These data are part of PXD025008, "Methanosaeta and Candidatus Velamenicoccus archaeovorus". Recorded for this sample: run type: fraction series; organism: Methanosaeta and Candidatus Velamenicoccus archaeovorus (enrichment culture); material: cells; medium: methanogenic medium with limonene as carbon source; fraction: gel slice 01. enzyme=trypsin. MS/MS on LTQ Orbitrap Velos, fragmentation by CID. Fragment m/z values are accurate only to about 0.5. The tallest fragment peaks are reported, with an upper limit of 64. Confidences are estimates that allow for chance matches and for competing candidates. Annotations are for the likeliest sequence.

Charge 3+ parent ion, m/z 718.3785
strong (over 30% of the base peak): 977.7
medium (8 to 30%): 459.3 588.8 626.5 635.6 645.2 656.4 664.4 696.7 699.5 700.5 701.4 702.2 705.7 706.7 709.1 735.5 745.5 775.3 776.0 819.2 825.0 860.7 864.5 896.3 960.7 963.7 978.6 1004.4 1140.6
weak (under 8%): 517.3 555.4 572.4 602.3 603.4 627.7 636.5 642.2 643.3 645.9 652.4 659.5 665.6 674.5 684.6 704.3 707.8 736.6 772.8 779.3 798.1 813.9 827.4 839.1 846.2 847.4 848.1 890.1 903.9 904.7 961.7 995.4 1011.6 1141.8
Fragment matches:
y5 517.3
y6 664.4
y7 735.5
y8 864.5
y15 2+ 825.0
y16 2+ 860.7
y17 2+ 896.3
b11 2+ 588.8
b12 2+ 645.2
b14 2+ 745.5
b15 2+ 819.2
b18 2+ 960.7
y9 or y18 2+ 977.7
y6 13C 665.6
Peptide: AQYAAVTDREAIEAFGLLSK - 0.99
Modifications: none | Elemental formula: C96H153N25O31 | Calculated monoisotopic mass: 2152.1164 Da | Bonds covered: 9 of 19 | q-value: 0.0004 | Precursor neutral mass: 2152.114 Da | Residues the ladder does not order: A1-Y3, V6-A11, G16-L18, S19-K20